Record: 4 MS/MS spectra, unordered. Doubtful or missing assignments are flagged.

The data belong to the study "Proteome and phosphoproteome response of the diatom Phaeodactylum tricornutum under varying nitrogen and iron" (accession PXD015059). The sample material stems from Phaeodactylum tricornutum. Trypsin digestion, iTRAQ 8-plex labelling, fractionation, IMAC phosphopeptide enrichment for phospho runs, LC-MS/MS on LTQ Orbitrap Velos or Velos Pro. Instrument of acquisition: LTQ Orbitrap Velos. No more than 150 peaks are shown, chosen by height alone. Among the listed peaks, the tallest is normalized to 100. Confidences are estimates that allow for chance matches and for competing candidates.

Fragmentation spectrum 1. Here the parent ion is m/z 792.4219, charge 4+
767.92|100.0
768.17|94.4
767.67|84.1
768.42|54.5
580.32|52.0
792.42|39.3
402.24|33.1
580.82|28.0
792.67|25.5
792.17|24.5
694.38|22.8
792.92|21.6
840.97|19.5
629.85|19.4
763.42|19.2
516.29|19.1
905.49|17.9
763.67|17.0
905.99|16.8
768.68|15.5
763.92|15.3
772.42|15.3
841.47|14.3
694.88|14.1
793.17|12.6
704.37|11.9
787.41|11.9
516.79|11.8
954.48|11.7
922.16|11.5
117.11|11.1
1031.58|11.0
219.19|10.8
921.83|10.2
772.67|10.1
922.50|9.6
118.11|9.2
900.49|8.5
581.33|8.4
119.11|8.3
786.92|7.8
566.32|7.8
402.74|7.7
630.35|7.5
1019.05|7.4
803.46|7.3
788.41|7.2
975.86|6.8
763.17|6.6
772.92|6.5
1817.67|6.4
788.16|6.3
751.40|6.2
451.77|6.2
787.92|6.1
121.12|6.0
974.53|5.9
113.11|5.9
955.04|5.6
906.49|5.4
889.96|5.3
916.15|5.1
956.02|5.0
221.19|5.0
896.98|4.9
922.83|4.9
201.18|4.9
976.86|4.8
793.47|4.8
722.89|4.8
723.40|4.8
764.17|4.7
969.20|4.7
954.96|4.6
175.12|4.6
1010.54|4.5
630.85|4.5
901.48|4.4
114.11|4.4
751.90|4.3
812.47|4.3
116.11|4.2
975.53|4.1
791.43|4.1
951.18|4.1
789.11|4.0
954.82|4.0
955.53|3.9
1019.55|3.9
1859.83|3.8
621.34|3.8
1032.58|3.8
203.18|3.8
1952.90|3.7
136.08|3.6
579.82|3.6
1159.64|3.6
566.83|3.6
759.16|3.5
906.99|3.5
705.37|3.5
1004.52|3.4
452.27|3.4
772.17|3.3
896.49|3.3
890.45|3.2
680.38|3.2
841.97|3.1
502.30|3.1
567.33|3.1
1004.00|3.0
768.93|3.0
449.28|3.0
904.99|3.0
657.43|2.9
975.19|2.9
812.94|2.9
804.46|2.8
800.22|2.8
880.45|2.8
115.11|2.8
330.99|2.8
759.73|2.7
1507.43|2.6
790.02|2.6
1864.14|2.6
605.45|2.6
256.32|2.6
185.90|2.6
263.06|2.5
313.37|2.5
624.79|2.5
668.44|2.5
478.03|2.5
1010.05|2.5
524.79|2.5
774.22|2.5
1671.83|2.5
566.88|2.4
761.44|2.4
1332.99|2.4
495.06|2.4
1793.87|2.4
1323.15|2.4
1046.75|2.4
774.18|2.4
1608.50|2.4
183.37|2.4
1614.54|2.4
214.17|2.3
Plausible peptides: {"[iTRAQ8plex]-RLNDVEQVEGGAYK[iTRAQ8plex]LT[Phospho]GNTGSLR as its M+1 isotope": 0.85, "[iTRAQ8plex]-RLNDVEQVEGGAYK[iTRAQ8plex]LTGNTGS[Phospho]LR as its M+1 isotope": 0.05}
Share of listed intensity explained: 69%
Annotated peaks (best match): 113.11 is tag reporter, 114.11 is tag reporter, 115.11 is tag reporter, 116.11 is tag reporter, 117.11 is tag reporter, 118.11 is tag reporter, 119.11 is tag reporter, 121.12 is tag reporter, 136.08 is immonium Y, 175.12 is y1, 402.24 is b4++, 402.74 is b4++ isotope, 451.77 is b5++, 452.27 is b5++ isotope, 516.29 is b6++, 516.79 is b6++ isotope, 580.32 is b7++, 580.82 is b7++ isotope, 581.33 is b7++ 2nd isotope, 621.34 is b8-NH3++, 629.85 is b8++, 630.35 is b8++ isotope, 630.85 is b8++ 2nd isotope, 694.38 is b9++, 694.88 is b9++ isotope, 704.37 is y7, 705.37 is y7 isotope, 722.89 is b10++, 723.40 is b14+++, 751.40 is b11++, 751.90 is b11++ isotope, 767.67 is prec-H3PO4++++, 767.92 is prec-H3PO4++++ isotope, 768.17 is prec-H3PO4++++ 2nd isotope, 768.42 is prec-H3PO4++++ 3rd isotope, 786.92 is b12++, 787.41 is y8-H3PO4, 788.41 is y8-H3PO4 isotope, 792.17 is prec++++, 792.42 is prec++++ isotope, 792.67 is prec++++ 2nd isotope, 792.92 is prec++++ 3rd isotope, 803.46 is b4, 804.46 is b4 isotope, 840.97 is y14-H3PO4++, 841.47 is y14-H3PO4++ isotope, 841.97 is y14-H3PO4++ 2nd isotope, 889.96 is y14++, 890.45 is y14++ isotope, 900.49 is y9-H3PO4, 901.48 is y9-H3PO4 isotope, 905.49 is y15-H3PO4++, 905.99 is y15-H3PO4++ isotope, 906.49 is y15-H3PO4++ 2nd isotope, 906.99 is y15-H3PO4++ 3rd isotope, 954.48 is y15++, 1004.00 is y16++, 1004.52 is y16++ isotope, 1019.05 is y17-H3PO4++, 1019.55 is y17-H3PO4++ isotope, 1031.58 is b6, 1032.58 is b6 isotope, 1159.64 is b7

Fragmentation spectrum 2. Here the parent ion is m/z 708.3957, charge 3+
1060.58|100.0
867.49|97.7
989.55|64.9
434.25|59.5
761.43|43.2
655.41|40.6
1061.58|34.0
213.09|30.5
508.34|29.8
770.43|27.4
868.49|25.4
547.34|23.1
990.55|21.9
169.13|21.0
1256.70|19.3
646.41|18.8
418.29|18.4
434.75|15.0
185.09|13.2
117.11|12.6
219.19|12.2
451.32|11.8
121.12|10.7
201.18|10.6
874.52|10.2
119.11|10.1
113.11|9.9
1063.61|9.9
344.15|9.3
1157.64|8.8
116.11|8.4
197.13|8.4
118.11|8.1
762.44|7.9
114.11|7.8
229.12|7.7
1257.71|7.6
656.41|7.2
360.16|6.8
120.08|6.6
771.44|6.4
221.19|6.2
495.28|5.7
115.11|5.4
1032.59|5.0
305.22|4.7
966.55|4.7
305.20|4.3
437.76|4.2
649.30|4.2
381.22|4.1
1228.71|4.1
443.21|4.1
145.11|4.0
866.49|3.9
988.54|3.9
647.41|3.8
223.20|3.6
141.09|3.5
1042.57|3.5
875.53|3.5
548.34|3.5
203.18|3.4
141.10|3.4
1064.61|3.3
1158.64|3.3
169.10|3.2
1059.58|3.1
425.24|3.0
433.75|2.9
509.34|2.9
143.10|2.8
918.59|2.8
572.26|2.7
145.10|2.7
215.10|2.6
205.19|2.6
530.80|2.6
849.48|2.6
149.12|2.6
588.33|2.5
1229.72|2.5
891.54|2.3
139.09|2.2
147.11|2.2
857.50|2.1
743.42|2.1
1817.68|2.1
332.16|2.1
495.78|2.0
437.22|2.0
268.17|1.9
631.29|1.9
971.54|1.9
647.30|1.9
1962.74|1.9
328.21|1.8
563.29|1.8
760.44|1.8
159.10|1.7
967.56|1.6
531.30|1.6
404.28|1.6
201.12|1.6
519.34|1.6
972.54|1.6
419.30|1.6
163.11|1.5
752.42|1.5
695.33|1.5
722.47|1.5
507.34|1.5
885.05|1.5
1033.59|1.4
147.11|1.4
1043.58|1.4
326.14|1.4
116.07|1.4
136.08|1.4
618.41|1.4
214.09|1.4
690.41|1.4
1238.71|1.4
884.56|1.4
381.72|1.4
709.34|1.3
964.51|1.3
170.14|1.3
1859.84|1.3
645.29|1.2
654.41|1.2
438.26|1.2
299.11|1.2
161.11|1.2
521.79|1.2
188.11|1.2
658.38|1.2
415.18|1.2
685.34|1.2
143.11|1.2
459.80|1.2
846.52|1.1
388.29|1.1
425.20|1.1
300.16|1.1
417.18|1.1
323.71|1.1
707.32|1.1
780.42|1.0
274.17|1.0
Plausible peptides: {"[iTRAQ8plex]-IEVDLDAPVPDFGK[iTRAQ8plex]": 0.99}
Precursor mass error: -5.6 ppm
Share of listed intensity explained: 85%
Annotated peaks: 113.11 is tag reporter, 114.11 is tag reporter, 115.11 is tag reporter, 116.11 is tag reporter, 117.11 is tag reporter, 118.11 is tag reporter, 119.11 is tag reporter, 121.12 is tag reporter, 141.10 is internal-AP-CO, 169.10 is internal-AP, 169.13 is internal-PV-CO, 170.14 is internal-PV-CO isotope, 185.09 is internal-PD-CO, 197.13 is internal-PV, 201.12 is internal-EV-CO, 213.09 is internal-PD, 214.09 is internal-PD isotope, 215.10 is internal-VD, 229.12 is internal-EV, 268.17 is internal-APV, 300.16 is internal-LDA, 305.22 is tag ion, 326.14 is internal-EVD-H2O, 328.21 is y3++, 344.15 is internal-EVD, 360.16 is internal-PDF, 415.18 is internal-DLDA, 417.18 is internal-PDFG, 418.29 is b1, 419.30 is b1 isotope, 425.24 is y5-H2O++, 434.25 is y5++, 434.75 is y5++ isotope, 443.21 is internal-VDLD, 451.32 is y1, 508.34 is y2, 509.34 is y2 isotope, 519.34 is a2, 547.34 is b2, 548.34 is b2 isotope, 618.41 is a3, 646.41 is b3, 647.41 is b3 isotope, 655.41 is y3, 656.41 is y3 isotope, 743.42 is b4-H2O, 752.42 is y4-H2O, 761.43 is b4, 762.44 is b4 isotope, 770.43 is y4, 771.44 is y4 isotope, 780.42 is y12-NH3++, 846.52 is a5, 849.48 is y5-H2O, 867.49 is y5, 868.49 is y5 isotope, 874.52 is b5, 875.53 is b5 isotope, 966.55 is y6, 967.56 is y6 isotope, 971.54 is b6-H2O, 972.54 is b6-H2O isotope, 989.55 is b6, 990.55 is b6 isotope, 1032.59 is a7, 1033.59 is a7 isotope, 1042.57 is b7-H2O, 1043.58 is b7-H2O isotope, 1060.58 is b7, 1061.58 is b7 isotope, 1063.61 is y7, 1064.61 is y7 isotope, 1157.64 is b8, 1158.64 is b8 isotope, 1228.71 is a9, 1229.72 is a9 isotope, 1256.70 is b9, 1257.71 is b9 isotope

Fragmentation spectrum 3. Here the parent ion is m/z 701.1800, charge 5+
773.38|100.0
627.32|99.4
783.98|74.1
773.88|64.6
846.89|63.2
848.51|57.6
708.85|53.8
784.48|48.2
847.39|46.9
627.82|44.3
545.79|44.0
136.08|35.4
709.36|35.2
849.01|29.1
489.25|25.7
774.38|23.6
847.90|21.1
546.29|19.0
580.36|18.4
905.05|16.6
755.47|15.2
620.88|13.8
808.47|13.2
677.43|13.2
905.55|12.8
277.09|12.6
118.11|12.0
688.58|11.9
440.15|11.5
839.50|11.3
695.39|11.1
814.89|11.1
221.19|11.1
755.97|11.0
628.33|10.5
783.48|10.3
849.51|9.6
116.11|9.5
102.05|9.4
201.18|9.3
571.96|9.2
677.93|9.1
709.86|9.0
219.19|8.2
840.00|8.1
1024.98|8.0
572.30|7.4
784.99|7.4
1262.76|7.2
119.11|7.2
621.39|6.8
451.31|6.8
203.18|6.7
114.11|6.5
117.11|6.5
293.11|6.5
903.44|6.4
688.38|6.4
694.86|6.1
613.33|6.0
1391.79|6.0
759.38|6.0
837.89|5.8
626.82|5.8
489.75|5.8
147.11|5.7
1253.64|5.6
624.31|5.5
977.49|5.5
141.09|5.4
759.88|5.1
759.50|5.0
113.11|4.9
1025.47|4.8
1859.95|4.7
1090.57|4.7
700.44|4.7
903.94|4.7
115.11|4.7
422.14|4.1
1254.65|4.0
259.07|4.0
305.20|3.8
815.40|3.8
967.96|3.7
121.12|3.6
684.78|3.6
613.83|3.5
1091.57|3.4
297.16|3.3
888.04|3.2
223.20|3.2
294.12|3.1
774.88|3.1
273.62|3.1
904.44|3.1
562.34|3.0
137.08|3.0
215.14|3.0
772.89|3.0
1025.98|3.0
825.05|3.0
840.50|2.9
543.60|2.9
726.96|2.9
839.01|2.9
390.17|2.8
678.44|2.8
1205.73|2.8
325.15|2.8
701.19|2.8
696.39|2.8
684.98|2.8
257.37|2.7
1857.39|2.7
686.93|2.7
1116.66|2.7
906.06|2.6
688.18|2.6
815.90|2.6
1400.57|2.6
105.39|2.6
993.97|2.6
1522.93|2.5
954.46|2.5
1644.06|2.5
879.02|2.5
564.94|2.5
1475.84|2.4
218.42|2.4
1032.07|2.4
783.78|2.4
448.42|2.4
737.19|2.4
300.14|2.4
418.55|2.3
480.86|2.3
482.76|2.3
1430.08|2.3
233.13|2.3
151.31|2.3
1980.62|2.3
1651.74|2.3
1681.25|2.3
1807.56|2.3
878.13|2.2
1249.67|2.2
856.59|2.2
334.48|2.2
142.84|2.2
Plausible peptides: {"[iTRAQ8plex]-TREGNDLYYEM[Oxidation]IEGGVIK[iTRAQ8plex]IDEK[iTRAQ8plex] as its M+1 isotope": 0.99}
Share of listed intensity explained: 82%
Annotated peaks: 102.05 is immonium E, 113.11 is tag reporter, 114.11 is tag reporter, 115.11 is tag reporter, 116.11 is tag reporter, 117.11 is tag reporter, 118.11 is tag reporter, 119.11 is tag reporter, 121.12 is tag reporter, 136.08 is immonium Y, 137.08 is immonium Y isotope, 259.07 is internal-EM[Oxidation]-H2O, 277.09 is internal-EM[Oxidation], 293.11 is internal-YE, 390.17 is internal-EM[Oxidation]I, 422.14 is internal-YEM[Oxidation]-H2O, 440.15 is internal-YEM[Oxidation], 451.31 is y1, 489.25 is b6++, 489.75 is b6++ isotope, 545.79 is b7++, 546.29 is b7++ isotope, 562.34 is y2-H2O, 580.36 is y2, 620.88 is y5++, 621.39 is y5++ isotope, 627.32 is b8++, 627.82 is b8++ isotope, 628.33 is b8++ 2nd isotope, 677.43 is y6++, 677.93 is y6++ isotope, 678.44 is y6++ 2nd isotope, 688.18 is prec-CH4SO^5, 688.38 is prec-CH4SO^5 isotope, 688.58 is prec-CH4SO^5 2nd isotope, 695.39 is y3, 696.39 is y3 isotope, 708.85 is b9++, 709.36 is b9++ isotope, 709.86 is b9++ 2nd isotope, 726.96 is y7++, 755.47 is y8++, 755.97 is y8++ isotope, 773.38 is b10++, 773.88 is b10++ isotope, 774.38 is b10++ 2nd isotope, 774.88 is b10++ 3rd isotope, 783.98 is y9++, 784.48 is y9++ isotope, 784.99 is y9++ 2nd isotope, 808.47 is y4, 837.89 is b11-H2O++, 839.50 is y10-H2O++, 840.00 is y10-H2O++ isotope, 840.50 is y10-H2O++ 2nd isotope, 846.89 is b11++, 847.39 is b11++ isotope, 847.90 is b11++ 2nd isotope, 848.51 is y10++, 849.01 is y10++ isotope, 849.51 is y10++ 2nd isotope, 903.44 is b12++, 903.94 is b12++ isotope, 904.44 is b12++ 2nd isotope, 905.05 is y11++, 905.55 is y11++ isotope, 906.06 is y11++ 2nd isotope, 967.96 is b13++, 977.49 is b6, 1024.98 is b15++, 1025.47 is b15++ isotope, 1025.98 is b15++ 2nd isotope, 1090.57 is b7, 1091.57 is b7 isotope, 1253.64 is b8, 1254.65 is b8 isotope

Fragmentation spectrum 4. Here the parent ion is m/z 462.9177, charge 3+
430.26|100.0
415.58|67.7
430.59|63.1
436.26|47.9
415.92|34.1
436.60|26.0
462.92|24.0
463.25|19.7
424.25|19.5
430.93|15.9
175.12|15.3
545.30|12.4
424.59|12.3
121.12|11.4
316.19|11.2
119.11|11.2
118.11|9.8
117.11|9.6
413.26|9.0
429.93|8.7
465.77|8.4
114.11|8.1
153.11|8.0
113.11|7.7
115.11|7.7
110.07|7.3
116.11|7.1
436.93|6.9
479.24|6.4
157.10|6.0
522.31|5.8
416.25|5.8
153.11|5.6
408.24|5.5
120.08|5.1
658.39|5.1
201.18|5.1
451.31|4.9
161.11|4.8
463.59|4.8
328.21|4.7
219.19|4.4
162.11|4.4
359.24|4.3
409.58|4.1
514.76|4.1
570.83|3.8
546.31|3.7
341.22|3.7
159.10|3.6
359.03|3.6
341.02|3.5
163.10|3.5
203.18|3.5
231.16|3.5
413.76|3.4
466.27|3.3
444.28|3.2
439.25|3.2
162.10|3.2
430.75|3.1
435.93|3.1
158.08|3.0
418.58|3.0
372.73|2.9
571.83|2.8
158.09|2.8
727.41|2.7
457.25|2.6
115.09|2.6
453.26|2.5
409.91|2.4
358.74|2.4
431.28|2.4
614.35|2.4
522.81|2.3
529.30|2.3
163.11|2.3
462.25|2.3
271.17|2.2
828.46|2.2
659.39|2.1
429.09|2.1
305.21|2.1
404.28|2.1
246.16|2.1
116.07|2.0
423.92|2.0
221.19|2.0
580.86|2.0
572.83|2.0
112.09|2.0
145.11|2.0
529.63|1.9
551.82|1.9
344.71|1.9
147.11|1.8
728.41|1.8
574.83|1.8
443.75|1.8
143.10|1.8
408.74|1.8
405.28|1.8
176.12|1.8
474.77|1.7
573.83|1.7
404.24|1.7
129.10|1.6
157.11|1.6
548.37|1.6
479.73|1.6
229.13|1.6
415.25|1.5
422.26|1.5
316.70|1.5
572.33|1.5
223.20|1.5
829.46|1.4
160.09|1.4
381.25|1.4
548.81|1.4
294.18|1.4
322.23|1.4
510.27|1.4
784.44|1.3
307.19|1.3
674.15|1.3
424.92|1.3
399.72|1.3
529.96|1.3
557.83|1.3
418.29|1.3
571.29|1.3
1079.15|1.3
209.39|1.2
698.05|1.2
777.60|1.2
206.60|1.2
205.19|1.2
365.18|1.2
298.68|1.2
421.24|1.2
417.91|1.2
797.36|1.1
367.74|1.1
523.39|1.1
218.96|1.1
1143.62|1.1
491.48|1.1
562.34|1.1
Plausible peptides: {"[iTRAQ8plex]-RTS[Phospho]LDALAR": 0.80, "[iTRAQ8plex]-RT[Phospho]SLDALAR": 0.20}
Annotated peaks (best match): 112.09 is immonium R-NH3, 113.11 is tag reporter, 114.11 is tag reporter, 115.11 is tag reporter, 116.11 is tag reporter, 117.11 is tag reporter, 118.11 is tag reporter, 119.11 is tag reporter, 121.12 is tag reporter, 157.11 is y1-H2O, 158.09 is y1-NH3, 175.12 is y1, 176.12 is y1 isotope, 229.13 is y2-NH3, 231.16 is b1++, 246.16 is y2, 305.21 is tag ion, 316.19 is b3-H3PO4++, 316.70 is b3-H3PO4++ isotope, 359.24 is y3, 365.18 is b3++, 372.73 is b4-H3PO4++, 430.26 is prec-H3PO4+++, 430.59 is prec-H3PO4+++ isotope, 430.93 is prec-H3PO4+++ 2nd isotope, 462.92 is prec+++, 463.25 is prec+++ isotope, 463.59 is prec+++ 2nd isotope, 465.77 is b6-H3PO4++, 466.27 is b6-H3PO4++ isotope, 479.24 is b5++, 479.73 is b5++ isotope, 514.76 is b6++, 522.31 is b7-H3PO4++, 522.81 is b7-H3PO4++ isotope, 545.30 is y5, 546.31 is y5 isotope, 557.83 is b8-H3PO4++, 658.39 is y6, 659.39 is y6 isotope, 727.41 is y7-H3PO4, 728.41 is y7-H3PO4 isotope, 828.46 is y8-H3PO4, 829.46 is y8-H3PO4 isotope